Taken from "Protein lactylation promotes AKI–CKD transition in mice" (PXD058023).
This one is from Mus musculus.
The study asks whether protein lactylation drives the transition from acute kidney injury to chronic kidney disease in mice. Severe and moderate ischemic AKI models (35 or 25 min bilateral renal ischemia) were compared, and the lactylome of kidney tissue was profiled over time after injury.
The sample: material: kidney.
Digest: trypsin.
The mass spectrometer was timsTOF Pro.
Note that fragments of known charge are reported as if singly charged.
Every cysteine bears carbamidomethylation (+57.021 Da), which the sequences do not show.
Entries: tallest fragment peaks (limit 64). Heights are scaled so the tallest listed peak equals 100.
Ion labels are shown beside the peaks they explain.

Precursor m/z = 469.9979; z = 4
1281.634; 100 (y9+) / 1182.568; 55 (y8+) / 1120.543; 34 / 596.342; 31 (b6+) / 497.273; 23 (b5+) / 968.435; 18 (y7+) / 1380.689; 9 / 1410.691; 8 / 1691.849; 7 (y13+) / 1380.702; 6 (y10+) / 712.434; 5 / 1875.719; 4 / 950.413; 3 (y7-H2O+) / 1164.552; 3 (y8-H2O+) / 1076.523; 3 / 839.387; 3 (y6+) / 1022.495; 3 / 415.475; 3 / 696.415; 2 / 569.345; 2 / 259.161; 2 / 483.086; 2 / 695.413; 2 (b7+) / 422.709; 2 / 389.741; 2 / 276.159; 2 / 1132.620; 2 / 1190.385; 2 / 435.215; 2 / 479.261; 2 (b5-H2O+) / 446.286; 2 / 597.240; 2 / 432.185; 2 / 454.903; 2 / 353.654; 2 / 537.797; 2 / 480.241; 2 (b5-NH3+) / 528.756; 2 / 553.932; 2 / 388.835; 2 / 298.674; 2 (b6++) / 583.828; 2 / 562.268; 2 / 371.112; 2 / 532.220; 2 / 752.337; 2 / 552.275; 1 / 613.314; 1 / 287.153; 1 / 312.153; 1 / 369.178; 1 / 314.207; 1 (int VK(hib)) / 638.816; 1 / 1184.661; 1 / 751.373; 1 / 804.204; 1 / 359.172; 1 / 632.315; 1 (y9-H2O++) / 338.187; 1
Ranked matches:
1. GKPDVVVK(hib)EDEEYKR (0.40)
Neutral mass: 1875.962 Da